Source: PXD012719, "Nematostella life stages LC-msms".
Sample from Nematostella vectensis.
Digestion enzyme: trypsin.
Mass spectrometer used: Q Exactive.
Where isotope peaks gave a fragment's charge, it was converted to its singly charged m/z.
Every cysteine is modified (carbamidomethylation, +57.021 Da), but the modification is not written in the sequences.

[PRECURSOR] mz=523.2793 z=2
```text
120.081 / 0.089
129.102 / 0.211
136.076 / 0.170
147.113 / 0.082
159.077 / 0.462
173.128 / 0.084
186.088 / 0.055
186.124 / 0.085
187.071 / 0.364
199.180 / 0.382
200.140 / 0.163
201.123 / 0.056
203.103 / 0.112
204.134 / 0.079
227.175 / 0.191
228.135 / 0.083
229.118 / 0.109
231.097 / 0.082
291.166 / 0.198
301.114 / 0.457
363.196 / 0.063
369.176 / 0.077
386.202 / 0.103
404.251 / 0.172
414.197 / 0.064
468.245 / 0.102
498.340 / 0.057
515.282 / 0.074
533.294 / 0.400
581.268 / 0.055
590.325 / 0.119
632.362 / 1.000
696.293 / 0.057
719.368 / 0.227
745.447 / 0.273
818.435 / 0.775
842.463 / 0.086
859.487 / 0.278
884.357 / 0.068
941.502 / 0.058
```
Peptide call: DANIVELSGK
Probability: 99%
Monoisotopic mass: 1044.5451 Da; Precursor mass error: -1.0 ppm; Matched intensity: 65%; From protein: Myosin motor domain-containing protein (NEMVEDRAFT_v1g60683, A7RUF8); Observed mass: 1044.544 Da
Fragment ions: y1-H2O 129.102, y1 147.113, a2 159.077, internal LS-CO 173.128, internal AN 186.088, y2-H2O 186.124, b2 187.071, internal NI-CO 200.140, internal LS 201.123, y2 204.134, internal NI 228.135, internal VE 229.118, y3 291.166, b3 301.114, a4 386.202, y4 404.251, b4 414.197, y5-H2O 515.282, y5 533.294, y6 632.362, y7 745.447, y8-NH3 842.463, y8 859.487